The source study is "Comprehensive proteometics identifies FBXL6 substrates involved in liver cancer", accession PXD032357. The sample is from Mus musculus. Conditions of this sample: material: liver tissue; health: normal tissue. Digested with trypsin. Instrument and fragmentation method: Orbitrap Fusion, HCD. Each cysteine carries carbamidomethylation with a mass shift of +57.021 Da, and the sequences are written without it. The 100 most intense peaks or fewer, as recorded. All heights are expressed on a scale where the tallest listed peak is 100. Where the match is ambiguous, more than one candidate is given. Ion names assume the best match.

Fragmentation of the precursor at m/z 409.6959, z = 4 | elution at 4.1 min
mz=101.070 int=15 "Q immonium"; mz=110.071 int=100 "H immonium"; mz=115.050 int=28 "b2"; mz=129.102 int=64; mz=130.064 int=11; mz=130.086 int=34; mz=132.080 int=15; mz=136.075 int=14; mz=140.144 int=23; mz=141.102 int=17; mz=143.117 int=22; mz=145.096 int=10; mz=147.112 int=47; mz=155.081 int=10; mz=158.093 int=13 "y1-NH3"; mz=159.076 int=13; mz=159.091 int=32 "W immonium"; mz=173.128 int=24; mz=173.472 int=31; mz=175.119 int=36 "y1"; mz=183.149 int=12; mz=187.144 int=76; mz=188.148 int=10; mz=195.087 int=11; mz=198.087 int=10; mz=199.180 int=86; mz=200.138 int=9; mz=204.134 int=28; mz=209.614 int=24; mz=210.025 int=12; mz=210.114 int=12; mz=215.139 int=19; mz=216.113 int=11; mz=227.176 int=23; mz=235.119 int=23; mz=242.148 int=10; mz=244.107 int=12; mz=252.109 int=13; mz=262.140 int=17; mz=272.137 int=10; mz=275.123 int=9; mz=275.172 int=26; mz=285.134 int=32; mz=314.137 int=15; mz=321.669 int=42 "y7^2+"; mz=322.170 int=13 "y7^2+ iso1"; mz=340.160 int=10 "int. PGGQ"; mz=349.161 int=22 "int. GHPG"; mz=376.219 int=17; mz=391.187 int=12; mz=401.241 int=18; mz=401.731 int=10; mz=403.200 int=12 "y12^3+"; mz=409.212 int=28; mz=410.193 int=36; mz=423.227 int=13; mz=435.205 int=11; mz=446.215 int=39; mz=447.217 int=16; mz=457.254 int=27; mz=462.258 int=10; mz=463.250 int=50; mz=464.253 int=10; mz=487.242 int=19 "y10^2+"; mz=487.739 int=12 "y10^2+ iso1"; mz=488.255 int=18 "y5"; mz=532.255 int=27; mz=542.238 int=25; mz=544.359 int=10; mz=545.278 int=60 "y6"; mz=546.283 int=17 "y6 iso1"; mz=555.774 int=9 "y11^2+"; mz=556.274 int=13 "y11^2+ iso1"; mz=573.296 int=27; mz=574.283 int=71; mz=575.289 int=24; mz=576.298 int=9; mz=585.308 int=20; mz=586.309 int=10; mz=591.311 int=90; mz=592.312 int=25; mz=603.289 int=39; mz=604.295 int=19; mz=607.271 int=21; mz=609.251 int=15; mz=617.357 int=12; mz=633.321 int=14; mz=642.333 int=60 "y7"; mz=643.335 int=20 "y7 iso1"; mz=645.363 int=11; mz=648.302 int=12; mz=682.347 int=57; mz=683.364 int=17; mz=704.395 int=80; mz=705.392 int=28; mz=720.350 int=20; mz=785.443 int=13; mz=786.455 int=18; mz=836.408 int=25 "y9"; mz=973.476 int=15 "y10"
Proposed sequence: GGGWAPHHGHPGGQAGR
Assignment confidence: very strong, 99%
Modifications: none
Error: -1.1 ppm
Organism: Mus musculus
Residues the ladder does not order: G3-A5, G9-H10, G13-G16